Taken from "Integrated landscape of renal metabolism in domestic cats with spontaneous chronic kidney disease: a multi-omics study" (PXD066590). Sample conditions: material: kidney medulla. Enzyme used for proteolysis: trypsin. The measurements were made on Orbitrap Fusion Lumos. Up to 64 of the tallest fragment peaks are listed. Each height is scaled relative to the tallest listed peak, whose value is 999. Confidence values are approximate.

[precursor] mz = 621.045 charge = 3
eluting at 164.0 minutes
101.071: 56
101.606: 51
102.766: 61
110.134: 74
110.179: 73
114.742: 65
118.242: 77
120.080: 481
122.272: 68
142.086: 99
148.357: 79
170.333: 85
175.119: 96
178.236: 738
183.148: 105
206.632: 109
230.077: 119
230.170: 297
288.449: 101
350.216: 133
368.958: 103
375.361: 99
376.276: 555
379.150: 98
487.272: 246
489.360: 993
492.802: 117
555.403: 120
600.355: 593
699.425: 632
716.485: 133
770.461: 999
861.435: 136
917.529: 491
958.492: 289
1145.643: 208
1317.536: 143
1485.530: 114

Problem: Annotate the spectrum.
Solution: {"b5": 770.46, "y2": 489.36, "b4": 699.43, "b3": 600.36, "y1": 376.28, "b6": 917.53, "immonium F": 120.08, "intact tag": 230.17, "b2": 487.27, "b8": 1145.64, "y4": 716.49, "int DN": 230.08, "immonium Q": 101.07}

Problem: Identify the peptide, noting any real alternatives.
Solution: [TMT6plex]-EQLVAFLDNLLK[TMT6plex]
Probability correct: 0.99

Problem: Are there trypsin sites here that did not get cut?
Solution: There are none.